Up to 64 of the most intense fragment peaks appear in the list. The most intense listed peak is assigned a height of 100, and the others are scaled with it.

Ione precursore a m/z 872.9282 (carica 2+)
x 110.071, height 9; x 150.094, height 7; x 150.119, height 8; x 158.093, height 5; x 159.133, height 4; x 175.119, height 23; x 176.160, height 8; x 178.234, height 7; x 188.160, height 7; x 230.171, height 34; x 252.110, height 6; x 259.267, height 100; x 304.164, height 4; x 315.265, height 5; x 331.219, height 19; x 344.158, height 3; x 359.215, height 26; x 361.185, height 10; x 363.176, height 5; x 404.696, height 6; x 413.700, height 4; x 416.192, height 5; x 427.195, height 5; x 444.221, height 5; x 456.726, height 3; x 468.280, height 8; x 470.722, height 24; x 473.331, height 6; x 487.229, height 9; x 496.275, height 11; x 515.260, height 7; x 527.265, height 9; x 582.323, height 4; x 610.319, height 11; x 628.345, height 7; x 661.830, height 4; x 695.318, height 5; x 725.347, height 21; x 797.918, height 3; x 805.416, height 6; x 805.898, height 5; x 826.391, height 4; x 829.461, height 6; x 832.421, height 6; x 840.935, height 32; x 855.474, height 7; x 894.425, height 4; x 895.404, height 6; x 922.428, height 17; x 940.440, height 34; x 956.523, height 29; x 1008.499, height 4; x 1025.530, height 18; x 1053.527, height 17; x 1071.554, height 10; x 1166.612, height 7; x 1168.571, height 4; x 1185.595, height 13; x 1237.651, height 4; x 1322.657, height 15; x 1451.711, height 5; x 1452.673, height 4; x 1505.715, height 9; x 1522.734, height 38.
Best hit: (+229.16)-EHNDTNILAM(+15.99)GER (confident)
Calculated mass: 1743.8413 Da; Backbone bonds with an ion: 12 of 12; Measured neutral mass: 1743.842 Da; Residues the ladder does not order: none
Annotated peaks:
y1	175.119
y2	304.164
y3	361.185
b1	359.215
b2	496.275
b3	610.319
b4	725.347
b5	826.391
b6	940.440
b6++	470.722
b7	1053.527
b7++	527.265
b8	1166.612
b9	1237.651
y1-NH3	158.093
y3-NH3	344.158
y4-CH4SO	444.221
y5-CH4SO	515.260
y6-CH4SO	628.345
y8-CH4SO	855.474
y9-CH4SO	956.523
y10-CH4SO	1071.554
y11-CH4SO	1185.595
y12-CH4SO	1322.657
b6-H2O	922.428
a1	331.219
a2	468.280
a3	582.323
a7	1025.530
parent-CH4SO++	840.935
imm(H)	110.071
intact tag	230.171

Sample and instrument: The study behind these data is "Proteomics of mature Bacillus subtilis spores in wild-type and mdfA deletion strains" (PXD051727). Source organism: Bacillus subtilis PY79. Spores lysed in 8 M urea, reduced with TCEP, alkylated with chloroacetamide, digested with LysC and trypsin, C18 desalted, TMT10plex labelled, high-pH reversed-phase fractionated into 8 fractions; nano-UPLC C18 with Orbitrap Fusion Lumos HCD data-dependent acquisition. Sample conditions: strain: PY79; material: mature spores; extract: high pH reversed-phase peptide fraction; fraction: 1. Digest: trypsin.